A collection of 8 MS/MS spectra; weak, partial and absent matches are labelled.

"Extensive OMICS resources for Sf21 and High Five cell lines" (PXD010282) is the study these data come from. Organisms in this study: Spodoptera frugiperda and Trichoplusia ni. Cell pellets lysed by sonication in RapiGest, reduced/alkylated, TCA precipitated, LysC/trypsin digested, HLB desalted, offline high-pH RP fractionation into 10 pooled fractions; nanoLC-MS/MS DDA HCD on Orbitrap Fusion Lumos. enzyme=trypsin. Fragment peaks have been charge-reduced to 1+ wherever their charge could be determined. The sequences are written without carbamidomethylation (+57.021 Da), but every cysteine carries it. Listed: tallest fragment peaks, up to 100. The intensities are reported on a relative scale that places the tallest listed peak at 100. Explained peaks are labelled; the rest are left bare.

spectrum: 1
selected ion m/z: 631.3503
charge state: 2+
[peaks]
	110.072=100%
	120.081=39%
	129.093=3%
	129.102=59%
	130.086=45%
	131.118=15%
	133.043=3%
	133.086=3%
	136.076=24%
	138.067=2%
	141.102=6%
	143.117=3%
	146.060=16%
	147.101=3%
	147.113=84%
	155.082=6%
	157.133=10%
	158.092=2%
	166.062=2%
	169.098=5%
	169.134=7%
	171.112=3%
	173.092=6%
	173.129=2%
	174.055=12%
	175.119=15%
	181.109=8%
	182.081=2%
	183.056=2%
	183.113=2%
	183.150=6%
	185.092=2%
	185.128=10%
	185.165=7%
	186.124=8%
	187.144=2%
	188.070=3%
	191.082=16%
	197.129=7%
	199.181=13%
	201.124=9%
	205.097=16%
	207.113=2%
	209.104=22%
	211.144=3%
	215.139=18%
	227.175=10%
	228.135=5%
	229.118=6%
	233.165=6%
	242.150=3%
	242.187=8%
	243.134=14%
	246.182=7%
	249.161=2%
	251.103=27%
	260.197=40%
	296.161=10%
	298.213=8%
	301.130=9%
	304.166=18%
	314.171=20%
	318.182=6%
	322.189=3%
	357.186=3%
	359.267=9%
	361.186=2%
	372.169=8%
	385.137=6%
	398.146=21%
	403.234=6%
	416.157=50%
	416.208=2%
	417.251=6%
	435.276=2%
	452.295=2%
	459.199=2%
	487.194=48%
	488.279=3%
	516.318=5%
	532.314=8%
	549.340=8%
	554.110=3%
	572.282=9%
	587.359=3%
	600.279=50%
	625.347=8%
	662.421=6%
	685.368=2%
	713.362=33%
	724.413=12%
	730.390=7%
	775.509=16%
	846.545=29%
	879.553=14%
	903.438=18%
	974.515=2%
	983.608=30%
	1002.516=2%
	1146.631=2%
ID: no confident match

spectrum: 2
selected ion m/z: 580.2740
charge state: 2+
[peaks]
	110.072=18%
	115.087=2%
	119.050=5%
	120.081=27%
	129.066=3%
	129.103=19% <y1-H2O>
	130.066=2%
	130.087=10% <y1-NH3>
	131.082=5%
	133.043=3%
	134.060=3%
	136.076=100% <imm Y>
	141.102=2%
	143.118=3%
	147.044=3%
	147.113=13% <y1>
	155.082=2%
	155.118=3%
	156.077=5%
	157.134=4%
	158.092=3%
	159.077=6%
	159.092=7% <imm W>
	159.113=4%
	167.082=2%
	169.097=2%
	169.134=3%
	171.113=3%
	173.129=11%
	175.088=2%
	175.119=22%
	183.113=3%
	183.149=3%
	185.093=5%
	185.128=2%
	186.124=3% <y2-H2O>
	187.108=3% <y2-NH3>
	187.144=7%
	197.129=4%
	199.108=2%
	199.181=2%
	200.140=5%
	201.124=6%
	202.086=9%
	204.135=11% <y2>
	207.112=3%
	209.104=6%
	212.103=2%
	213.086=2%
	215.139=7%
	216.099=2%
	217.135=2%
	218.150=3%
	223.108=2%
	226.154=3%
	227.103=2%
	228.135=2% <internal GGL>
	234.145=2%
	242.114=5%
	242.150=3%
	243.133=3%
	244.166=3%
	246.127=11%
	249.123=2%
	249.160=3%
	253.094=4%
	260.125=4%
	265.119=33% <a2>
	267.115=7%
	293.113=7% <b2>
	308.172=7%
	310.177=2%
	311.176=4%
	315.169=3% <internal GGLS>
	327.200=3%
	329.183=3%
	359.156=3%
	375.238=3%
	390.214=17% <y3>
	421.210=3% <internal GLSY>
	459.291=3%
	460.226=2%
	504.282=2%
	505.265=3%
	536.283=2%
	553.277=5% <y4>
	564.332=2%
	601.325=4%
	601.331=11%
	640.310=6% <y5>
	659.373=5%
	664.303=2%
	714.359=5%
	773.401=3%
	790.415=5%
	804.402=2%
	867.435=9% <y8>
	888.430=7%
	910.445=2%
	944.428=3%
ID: YEGGLSYWGK (0.90)
Modified residues: none
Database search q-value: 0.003
Stretches of unproven order: Y1-E2, G3-L5

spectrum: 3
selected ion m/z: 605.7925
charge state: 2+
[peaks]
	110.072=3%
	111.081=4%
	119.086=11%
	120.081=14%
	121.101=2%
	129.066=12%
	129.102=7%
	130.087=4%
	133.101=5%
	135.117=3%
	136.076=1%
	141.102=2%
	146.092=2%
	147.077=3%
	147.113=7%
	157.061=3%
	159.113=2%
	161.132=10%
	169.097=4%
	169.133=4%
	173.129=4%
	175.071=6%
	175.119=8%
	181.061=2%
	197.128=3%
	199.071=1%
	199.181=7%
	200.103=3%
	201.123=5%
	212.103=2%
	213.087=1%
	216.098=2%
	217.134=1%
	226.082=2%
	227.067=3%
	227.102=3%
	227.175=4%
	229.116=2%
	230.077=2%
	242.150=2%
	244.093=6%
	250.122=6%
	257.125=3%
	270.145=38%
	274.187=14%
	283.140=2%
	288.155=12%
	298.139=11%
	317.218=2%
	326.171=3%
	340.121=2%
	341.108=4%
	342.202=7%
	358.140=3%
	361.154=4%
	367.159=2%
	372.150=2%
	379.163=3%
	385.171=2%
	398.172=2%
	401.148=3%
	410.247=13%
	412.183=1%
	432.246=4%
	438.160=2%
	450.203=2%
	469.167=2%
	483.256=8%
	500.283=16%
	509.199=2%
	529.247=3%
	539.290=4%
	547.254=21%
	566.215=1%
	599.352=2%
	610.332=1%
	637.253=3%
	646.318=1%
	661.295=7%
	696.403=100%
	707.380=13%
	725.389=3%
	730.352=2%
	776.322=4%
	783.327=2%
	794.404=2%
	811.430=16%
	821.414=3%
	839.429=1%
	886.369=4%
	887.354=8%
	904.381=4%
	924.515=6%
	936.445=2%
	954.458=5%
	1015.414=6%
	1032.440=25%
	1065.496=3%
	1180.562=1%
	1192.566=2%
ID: no peptide assigned

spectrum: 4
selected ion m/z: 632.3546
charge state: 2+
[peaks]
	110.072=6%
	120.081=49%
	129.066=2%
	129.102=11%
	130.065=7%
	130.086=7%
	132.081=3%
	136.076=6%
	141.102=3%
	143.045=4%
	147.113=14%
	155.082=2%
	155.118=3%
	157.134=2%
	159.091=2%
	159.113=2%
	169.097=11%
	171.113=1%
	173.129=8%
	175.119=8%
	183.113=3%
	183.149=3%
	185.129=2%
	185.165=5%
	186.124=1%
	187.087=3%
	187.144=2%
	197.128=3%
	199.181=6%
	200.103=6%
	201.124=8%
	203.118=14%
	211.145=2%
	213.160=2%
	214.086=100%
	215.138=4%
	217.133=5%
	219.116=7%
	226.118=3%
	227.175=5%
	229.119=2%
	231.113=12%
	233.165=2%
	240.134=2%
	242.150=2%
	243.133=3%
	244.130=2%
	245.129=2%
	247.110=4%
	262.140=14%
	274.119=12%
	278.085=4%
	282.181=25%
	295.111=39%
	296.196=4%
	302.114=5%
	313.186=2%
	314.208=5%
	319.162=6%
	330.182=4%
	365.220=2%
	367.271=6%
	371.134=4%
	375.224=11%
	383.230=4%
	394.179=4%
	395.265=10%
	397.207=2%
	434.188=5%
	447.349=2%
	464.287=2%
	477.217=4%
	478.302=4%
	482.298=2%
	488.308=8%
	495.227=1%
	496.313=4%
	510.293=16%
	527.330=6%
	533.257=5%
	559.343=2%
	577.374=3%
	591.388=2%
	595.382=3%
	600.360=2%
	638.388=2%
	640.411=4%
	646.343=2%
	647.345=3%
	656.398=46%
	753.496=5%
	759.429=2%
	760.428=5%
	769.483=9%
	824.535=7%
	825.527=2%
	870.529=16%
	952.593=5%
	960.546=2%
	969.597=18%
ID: no peptide assigned

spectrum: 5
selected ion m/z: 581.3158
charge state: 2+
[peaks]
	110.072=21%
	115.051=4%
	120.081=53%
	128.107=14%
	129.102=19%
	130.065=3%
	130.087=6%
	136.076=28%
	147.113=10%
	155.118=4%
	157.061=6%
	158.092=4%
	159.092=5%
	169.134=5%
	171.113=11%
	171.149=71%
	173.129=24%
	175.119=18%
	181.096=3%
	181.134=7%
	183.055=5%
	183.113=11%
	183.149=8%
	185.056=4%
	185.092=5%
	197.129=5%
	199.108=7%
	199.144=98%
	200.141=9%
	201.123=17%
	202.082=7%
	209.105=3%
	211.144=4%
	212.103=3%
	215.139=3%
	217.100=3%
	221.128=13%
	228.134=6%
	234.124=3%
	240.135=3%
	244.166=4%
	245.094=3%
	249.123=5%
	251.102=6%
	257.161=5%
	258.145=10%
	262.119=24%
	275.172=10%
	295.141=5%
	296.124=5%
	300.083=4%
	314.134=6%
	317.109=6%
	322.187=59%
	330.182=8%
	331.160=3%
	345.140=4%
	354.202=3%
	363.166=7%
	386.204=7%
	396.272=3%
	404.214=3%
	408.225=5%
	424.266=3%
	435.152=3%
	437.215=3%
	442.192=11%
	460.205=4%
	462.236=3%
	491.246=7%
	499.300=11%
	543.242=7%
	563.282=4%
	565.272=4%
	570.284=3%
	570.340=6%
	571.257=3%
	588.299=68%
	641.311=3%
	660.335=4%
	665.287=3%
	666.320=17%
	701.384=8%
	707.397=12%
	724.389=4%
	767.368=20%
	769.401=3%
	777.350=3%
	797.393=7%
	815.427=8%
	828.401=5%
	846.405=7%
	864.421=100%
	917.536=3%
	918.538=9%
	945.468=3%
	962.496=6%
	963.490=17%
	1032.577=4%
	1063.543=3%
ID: unidentified

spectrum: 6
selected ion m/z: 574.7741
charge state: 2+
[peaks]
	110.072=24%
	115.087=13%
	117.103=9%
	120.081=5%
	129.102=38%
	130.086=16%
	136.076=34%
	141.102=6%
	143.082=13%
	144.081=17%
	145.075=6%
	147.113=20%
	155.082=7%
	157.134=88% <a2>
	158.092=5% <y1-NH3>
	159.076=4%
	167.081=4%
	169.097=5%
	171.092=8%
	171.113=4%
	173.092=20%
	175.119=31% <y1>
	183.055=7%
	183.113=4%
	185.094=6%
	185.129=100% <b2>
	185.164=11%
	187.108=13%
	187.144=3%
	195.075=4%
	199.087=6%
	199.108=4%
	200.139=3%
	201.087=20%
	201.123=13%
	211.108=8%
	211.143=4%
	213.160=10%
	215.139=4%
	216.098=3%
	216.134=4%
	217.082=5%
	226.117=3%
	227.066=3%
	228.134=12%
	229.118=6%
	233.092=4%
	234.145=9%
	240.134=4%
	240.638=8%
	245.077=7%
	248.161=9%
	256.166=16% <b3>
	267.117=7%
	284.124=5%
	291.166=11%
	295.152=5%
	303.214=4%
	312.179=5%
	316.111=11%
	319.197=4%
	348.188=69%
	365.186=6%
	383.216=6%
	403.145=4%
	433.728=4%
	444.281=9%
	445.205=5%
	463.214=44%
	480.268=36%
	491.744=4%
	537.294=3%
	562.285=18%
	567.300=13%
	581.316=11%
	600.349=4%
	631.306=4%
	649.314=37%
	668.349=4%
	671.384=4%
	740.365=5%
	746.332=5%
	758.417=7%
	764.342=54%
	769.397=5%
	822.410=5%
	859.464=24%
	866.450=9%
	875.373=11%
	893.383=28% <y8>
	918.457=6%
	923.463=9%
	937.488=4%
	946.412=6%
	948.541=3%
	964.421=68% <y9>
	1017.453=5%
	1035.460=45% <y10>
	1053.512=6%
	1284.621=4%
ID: LAARCGGCGAR (0.35)

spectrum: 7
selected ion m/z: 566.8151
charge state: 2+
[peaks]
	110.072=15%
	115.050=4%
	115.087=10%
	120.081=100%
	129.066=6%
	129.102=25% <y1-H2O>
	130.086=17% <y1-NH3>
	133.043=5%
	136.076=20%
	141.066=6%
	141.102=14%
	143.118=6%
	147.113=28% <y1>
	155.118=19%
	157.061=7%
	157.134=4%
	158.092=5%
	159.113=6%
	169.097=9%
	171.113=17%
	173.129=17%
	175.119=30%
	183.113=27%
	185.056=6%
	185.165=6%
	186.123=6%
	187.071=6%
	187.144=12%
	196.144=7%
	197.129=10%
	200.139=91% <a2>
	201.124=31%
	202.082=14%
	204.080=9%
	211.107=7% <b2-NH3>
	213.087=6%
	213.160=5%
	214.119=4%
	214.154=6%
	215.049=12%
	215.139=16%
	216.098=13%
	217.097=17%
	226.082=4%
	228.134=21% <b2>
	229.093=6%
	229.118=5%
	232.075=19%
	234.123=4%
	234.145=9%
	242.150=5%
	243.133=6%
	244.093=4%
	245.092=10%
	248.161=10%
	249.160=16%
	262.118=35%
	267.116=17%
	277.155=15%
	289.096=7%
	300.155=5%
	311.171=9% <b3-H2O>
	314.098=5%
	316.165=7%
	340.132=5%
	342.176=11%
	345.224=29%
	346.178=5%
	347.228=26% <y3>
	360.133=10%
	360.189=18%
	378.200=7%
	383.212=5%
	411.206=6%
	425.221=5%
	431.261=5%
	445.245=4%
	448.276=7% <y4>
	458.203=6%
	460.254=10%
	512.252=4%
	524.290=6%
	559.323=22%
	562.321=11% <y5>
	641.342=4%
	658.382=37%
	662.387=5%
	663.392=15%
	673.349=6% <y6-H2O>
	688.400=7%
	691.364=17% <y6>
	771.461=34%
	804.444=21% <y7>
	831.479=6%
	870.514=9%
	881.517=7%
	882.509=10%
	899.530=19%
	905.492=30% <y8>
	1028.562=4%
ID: NLTLENTSLK (0.99)
Modified residues: none
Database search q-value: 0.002
Stretches of unproven order: N1-L2, S8-L9

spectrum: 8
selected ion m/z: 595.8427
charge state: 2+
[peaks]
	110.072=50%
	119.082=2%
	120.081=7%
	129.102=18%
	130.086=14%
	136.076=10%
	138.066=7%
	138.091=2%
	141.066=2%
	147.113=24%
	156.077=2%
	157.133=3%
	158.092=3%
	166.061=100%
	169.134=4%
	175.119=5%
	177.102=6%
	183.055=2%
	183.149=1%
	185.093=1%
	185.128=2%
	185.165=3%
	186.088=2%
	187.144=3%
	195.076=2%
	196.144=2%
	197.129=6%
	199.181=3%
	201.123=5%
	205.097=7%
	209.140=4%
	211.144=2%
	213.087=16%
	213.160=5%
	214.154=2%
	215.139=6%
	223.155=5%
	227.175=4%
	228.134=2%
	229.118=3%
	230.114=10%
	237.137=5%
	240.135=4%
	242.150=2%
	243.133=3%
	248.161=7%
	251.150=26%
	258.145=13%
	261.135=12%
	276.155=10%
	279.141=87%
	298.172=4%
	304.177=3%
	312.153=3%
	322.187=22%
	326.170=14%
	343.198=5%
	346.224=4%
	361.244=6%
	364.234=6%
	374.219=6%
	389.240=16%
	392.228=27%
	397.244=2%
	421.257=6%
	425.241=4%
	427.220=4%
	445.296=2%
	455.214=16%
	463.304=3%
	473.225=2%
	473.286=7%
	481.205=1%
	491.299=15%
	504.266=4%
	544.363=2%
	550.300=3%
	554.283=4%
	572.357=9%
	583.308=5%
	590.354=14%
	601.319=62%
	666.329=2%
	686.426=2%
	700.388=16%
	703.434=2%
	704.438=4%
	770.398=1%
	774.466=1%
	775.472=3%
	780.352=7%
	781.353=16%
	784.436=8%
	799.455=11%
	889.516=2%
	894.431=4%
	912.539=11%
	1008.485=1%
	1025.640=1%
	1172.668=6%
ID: not identified